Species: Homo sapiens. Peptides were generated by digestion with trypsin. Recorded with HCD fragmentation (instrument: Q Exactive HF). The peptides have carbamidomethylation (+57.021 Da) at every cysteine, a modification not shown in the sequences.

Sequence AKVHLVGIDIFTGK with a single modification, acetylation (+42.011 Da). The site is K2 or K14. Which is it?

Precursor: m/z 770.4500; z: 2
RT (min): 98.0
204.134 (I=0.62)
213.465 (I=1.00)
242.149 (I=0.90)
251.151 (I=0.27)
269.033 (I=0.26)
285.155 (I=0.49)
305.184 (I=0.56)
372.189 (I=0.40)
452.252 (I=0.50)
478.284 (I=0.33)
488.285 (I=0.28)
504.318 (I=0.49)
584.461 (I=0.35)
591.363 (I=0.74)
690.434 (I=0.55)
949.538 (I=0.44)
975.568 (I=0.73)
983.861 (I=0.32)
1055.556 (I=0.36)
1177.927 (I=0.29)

On the basis of b2+ at 242.149, b5+ at 591.363 and b9+ at 975.568, the site that fits is K2, not K14. The site is K2, that is, AK(+42.01)VHLVGIDIFTGK.

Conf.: 99%
Marked peaks: 204.13 is y2+, 242.15 is b2+, 251.15 is internal-HL, 305.18 is y3+, 452.25 is y4+, 478.28 is b4+, 488.29 is b9++, 591.36 is b5+, 690.43 is b6+, 949.54 is y9+, 975.57 is b9+